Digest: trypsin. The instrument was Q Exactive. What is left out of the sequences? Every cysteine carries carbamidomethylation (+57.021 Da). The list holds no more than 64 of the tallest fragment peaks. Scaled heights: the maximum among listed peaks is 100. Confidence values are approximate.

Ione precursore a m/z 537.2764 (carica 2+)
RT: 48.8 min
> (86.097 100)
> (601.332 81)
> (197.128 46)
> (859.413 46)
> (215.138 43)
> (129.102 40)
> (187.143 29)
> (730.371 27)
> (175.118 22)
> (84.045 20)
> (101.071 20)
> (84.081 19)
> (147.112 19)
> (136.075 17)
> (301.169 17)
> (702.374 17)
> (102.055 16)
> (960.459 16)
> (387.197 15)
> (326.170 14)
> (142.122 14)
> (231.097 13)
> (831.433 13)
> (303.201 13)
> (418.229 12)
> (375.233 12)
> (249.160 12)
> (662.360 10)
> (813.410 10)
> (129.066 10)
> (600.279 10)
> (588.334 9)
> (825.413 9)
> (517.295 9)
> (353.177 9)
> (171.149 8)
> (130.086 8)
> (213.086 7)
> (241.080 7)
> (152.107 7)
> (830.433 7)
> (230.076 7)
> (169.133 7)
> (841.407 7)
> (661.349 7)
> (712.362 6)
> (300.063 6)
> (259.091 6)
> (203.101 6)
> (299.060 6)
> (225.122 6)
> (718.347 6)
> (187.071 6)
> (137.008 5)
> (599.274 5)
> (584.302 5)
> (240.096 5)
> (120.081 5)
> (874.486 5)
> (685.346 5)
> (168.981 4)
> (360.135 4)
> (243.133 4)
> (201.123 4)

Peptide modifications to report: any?
Yes, specifically deamidation on Q3.

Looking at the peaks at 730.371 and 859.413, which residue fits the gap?
Taking the difference yields 129.042, in agreement with glutamine (Q) with deamidation, residue mass 129.043.

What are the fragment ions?
* 175.118 = y1 +R
* 375.233 = y3 +SI
* 601.332 = y5 +PE
* 301.169 = y5^2+
* 730.371 = y6 +E
* 859.413 = y7 +Q(deam)
* 960.459 = y8 +T
* 215.138 = b2 +LT
* 584.302 = y5-NH3
* 712.362 = y6-H2O
* 841.407 = y7-H2O
* 197.128 = b2-H2O
* 326.170 = b3-H2O
* 187.143 = a2
* 201.123 = int SI
* 203.101 = int TQ(deam)-CO
* 213.086 = int TQ(deam)-H2O
* 231.097 = int TQ(deam)
* 241.080 = int Q(deam)E-H2O
* 259.091 = int Q(deam)E
* 84.045 = imm(E-H2O)
* 86.097 = imm(L/I)
* 102.055 = imm(E)

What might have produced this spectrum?
LTQ(deam)EPESIR (confidence 0.99)

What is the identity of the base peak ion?
Ion: imm(L/I). m/z: 86.097. Corresponds to the immonium ion of leucine or isoleucine.

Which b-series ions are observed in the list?
b2.

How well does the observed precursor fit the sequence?
With a calculated m/z of 537.2773, the error comes to -1.7 ppm.